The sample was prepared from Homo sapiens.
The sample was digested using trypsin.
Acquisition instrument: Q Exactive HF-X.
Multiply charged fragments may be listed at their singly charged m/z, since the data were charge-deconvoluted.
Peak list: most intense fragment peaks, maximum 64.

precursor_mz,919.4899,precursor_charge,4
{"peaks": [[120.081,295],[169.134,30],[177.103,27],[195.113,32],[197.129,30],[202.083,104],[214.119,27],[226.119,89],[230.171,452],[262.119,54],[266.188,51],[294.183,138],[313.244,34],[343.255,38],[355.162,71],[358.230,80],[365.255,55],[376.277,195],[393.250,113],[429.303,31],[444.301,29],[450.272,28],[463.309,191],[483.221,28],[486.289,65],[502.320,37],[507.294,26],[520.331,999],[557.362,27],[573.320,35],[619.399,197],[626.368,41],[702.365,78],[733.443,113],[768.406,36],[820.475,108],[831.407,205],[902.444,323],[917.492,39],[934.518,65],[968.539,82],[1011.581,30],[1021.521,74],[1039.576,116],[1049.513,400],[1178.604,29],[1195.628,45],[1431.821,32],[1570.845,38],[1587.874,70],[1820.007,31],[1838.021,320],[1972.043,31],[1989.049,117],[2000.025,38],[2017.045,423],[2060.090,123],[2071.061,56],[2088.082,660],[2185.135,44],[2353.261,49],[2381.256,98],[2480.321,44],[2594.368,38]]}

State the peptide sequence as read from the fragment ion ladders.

A precursor at m/z 919.4899 with charge 4+ means a neutral mass of 3673.930 Da.

The y ladder begins at 19.018 (water plus a proton) and is read from the C-terminus:
y1 376.277: +357.259 = K(+229.16)
y2 463.309: +87.032 = S
y3 520.331: +57.022 = G
y4 619.399: +99.068 = V
y5 733.443: +114.044 = N
y6 820.475: +87.032 = S
y7 934.518: +114.043 = N
y 1195.628: +261.110 = possibly F + N (order not shown)
y 1587.874: +392.246 = an unread stretch
MH+ minus the last y ion: 2087.06 = an unread stretch

b ladder, read from the N-terminal end, beginning with a proton (1.007):
b1 358.230: +357.223 = Q with the terminal +229.16
b2 486.289: +128.059 = Q
b3 573.320: +87.031 = S
b4 702.365: +129.045 = E
b5 831.407: +129.042 = E
b6 902.444: +71.037 = A
b7 1049.513: +147.069 = F
b 2017.045: +967.532 = an unread stretch
b 2088.082: +71.037 = A
b 2185.135: +97.053 = P
b 2381.256: +196.121 = possibly P + V (order not shown)
b 2480.321: +99.065 = V
b 2594.368: +114.047 = perhaps N, or G + G

Between the cleavages of b 2594.368 and y 934.518, by the precursor mass: 147.06 = F

Together the steps give [+229.1629]-QQSEEAF(967.532 Da)AP(196.121 Da)V(114.047 Da)FNSNVGSK[+229.1629], with each open stretch written as its mass.

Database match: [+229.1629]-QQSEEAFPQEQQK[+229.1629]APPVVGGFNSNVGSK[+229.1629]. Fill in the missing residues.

The gap of 967.532 is PQEQQK[+229.1629], calculated 967.529.
The gap of 196.121 is PV, calculated 196.121.
The gap of 114.047 is GG, calculated 114.043.
Whole peptide: calculated 3673.931 Da, measured 3673.930.

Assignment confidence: confident
Ions assigned:
  376.277 y1
  463.309 y2
  520.331 y3
  619.399 y4
  733.443 y5
  820.475 y6
  934.518 y7
  1195.628 y10
  1587.874 y14
  358.230 b1
  486.289 b2
  573.320 b3
  702.365 b4
  831.407 b5
  902.444 b6
  1049.513 b7
  2017.045 b13
  2088.082 b14
  2185.135 b15
  2381.256 b17
  2480.321 b18
  2594.368 b20
  502.320 y3-H2O
  917.492 y7-NH3
  1178.604 y10-NH3
  1570.845 y14-NH3
  2000.025 b13-NH3
  2071.061 b14-NH3
  1021.521 a7
  1989.049 a13
  2060.090 a14
  2353.261 a17
  169.134 internal PV-CO
  195.113 internal PP
  197.129 internal PV
  202.083 internal NS
  214.119 internal NV
  226.119 internal PQ
  262.119 internal FN
  294.183 internal PPV
  355.162 internal PQE
  393.250 internal PPVV
  429.303 internal K[+229.1629]A
  450.272 internal PPVVG
  483.221 internal PQEQ
  507.294 internal PPVVGG
  557.362 internal QK[+229.1629]A
  968.539 internal PQEQQK[+229.1629]
  120.081 F immonium
  230.171 intact tag